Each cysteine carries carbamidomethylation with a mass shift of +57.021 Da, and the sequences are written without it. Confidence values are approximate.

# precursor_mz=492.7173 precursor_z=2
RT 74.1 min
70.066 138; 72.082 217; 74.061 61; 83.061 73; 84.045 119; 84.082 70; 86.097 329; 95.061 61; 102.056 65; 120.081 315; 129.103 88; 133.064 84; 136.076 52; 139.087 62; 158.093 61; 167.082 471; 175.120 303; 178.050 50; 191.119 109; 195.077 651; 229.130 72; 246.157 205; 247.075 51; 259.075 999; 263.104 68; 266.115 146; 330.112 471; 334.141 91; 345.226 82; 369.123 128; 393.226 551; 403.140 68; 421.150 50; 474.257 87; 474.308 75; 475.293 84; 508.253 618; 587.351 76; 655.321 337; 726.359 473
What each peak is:
y(1) +R: 175.120
y(2) +A: 246.157
y(3) +F: 393.226
y(4) +D: 508.253
y(5) +F: 655.321
y(6) +A: 726.359
b(2) +(pyro)-QM(ox): 259.075
b(3) +A: 330.112
y(1)-NH3: 158.093
y(2)-NH3: 229.130
b(2)-CH4SO: 195.077
b(3)-CH4SO: 266.115
a(1): 84.045
internal FD: 263.104
internal AFD: 334.141
imm(F): 120.081
Top hit: (pyro)-QM(ox)AFDFAR
Probability: 0.99
Modified residues: cyclisation to pyroglutamate on the N-terminus and oxidation on M2
Bond coverage: 6 of 7
Residues the ladder does not order: Q1-M2

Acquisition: The study's record names Homo sapiens and Mus musculus. The study maps the composition of the excitatory synapse by proteomics of postsynaptic density (PSD) preparations from human iPSC-derived induced neurons and third-trimester fetal human cortex. It also maps the interactors of the neurodevelopmental disorder proteins CUL3 and DDX3X by immunoprecipitation from adult mouse cortex, with IgG as control. Sample details: material: cortex; genotype: wild type; treatment: immunoprecipitation with anti-CUL3; time: adult; extract: immunoprecipitate. Proteins were cut into peptides with trypsin. The peptide ions were fragmented by HCD; the mass spectrometer was Q Exactive.